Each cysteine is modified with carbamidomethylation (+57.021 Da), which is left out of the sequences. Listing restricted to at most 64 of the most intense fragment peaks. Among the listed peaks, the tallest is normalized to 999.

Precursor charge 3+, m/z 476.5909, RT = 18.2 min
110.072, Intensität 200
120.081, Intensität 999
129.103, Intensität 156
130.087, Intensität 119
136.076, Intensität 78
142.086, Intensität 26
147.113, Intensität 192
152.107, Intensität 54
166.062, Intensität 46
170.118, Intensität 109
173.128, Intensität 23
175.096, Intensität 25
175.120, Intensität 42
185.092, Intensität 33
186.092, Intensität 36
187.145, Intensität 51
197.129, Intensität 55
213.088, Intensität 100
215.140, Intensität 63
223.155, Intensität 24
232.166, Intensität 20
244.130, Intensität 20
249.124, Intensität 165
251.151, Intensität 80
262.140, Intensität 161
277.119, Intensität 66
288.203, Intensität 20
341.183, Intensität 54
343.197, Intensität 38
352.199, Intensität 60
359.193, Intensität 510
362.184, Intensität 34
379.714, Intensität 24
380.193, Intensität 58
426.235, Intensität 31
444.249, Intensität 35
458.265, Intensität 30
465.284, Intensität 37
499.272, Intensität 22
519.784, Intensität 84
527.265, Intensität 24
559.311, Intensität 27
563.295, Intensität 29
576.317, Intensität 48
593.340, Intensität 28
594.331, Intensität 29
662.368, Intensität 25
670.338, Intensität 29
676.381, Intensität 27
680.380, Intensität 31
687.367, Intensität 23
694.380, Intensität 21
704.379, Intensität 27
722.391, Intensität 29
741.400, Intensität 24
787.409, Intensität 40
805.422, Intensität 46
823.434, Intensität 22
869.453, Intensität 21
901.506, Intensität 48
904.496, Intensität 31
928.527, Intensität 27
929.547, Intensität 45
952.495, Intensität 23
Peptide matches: {"FEIHK(+86.04)QTVPDK": "fairly high"}
PTMs: hydroxyisobutyrylation on K5
Molecular formula: C65H102N16O20
Explained intensity: 76%
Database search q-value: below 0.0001
Protein match: Cadherin-13 (Cdh13, Q9WTR5)
Position in protein: 620-630
Ions assigned:
110.072, Intensität 200 (imm H)
120.081, Intensität 999 (imm F)
129.103, Intensität 156 (y1-18)
130.087, Intensität 119 (y1-17)
136.076, Intensität 78 (?)
142.086, Intensität 26 (?)
147.113, Intensität 192 (y1)
152.107, Intensität 54 (?)
166.062, Intensität 46 (?)
170.118, Intensität 109 (?)
173.128, Intensität 23 (?)
175.096, Intensität 25 (?)
175.120, Intensität 42 (?)
185.092, Intensität 33 (internal-PD-28)
186.092, Intensität 36 (?)
187.145, Intensität 51 (?)
197.129, Intensität 55 (internal-VP)
213.088, Intensität 100 (internal-PD)
215.140, Intensität 63 (?)
223.155, Intensität 24 (internal-IH-28)
232.166, Intensität 20 (?)
244.130, Intensität 20 (y2-18)
249.124, Intensität 165 (a2)
251.151, Intensität 80 (internal-IH)
262.140, Intensität 161 (y2)
277.119, Intensität 66 (b2)
288.203, Intensität 20 (?)
341.183, Intensität 54 (y3-18)
343.197, Intensität 38 (internal-K(+86.04)Q)
352.199, Intensität 60 (internal-HK(+86.04))
359.193, Intensität 510 (y3)
362.184, Intensität 34 (internal-EIH-18)
379.714, Intensität 24 (?)
380.193, Intensität 58 (internal-EIH)
426.235, Intensität 31 (internal-QTVP)
444.249, Intensität 35 (internal-K(+86.04)QT)
458.265, Intensität 30 (y4)
465.284, Intensität 37 (internal-IHK(+86.04))
499.272, Intensität 22 (?)
519.784, Intensität 84 (y8(2+))
527.265, Intensität 24 (b4)
559.311, Intensität 27 (y5)
563.295, Intensität 29 (?)
576.317, Intensität 48 (?)
593.340, Intensität 28 (internal-IHK(+86.04)Q)
594.331, Intensität 29 (?)
662.368, Intensität 25 (?)
670.338, Intensität 29 (y6-17)
676.381, Intensität 27 (?)
680.380, Intensität 31 (?)
687.367, Intensität 23 (y6)
694.380, Intensität 21 (?)
704.379, Intensität 27 (?)
722.391, Intensität 29 (?)
741.400, Intensität 24 (b5)
787.409, Intensität 40 (?)
805.422, Intensität 46 (?)
823.434, Intensität 22 (?)
869.453, Intensität 21 (b6)
901.506, Intensität 48 (y7)
904.496, Intensität 31 (?)
928.527, Intensität 27 (?)
929.547, Intensität 45 (?)
952.495, Intensität 23 (b7-18)

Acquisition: This sample is of Mus musculus origin. Cleaved with trypsin. The fragmentation method was HCD, and the measurements were made on Q Exactive Plus.